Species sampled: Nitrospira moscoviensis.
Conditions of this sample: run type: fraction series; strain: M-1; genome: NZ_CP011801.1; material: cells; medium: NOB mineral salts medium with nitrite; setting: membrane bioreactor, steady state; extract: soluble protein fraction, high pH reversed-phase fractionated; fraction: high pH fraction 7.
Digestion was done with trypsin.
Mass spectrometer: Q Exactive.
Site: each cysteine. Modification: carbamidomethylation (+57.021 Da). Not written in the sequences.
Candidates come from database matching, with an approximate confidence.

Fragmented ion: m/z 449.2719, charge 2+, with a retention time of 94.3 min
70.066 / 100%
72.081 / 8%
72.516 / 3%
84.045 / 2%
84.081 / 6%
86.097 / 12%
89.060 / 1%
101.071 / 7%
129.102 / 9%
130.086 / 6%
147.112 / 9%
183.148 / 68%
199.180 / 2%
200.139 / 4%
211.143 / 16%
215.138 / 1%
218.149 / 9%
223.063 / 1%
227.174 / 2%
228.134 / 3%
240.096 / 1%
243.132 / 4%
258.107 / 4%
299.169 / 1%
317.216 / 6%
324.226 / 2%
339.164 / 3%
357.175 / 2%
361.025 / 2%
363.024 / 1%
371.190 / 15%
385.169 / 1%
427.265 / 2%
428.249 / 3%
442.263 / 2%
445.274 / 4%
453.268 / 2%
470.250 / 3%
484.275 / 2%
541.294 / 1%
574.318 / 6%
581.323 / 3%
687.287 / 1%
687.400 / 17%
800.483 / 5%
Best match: PILEQVAK, very strong, 99%
Formula: C41H72N10O12 | Theoretical neutral mass: 896.5331 Da | Mass error: -4.3 ppm | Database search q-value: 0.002 | Protein's organism: Nitrospira moscoviensis | Cleavage: one end was not made by the enzyme
Identified fragments: 70.066 -> Imm-P, 72.081 -> Imm-V, 84.045 -> Imm-E-H2O, 84.081 -> Imm-K-NH3, 86.097 -> Imm-L/I, 101.071 -> Imm-Q, 129.102 -> y(1)-H2O, 130.086 -> y(1)-NH3, 147.112 -> y(1), 183.148 -> a(2), 199.180 -> int. IL-CO, 200.139 -> y(2)-H2O, 211.143 -> b(2), 215.138 -> int. LE-CO, 218.149 -> y(2), 227.174 -> int. IL, 228.134 -> int. QV, 240.096 -> int. EQ-H2O, 243.132 -> int. LE, 258.107 -> int. EQ, 299.169 -> int. QVA, 317.216 -> y(3), 324.226 -> b(3), 339.164 -> int. EQV-H2O, 357.175 -> int. EQV, 371.190 -> int. LEQ, 427.265 -> y(4)-H2O, 428.249 -> y(4)-NH3, 445.274 -> y(4), 453.268 -> b(4), 484.275 -> int. ILEQ, 574.318 -> y(5), 581.323 -> b(5), 687.400 -> y(6), 800.483 -> y(7)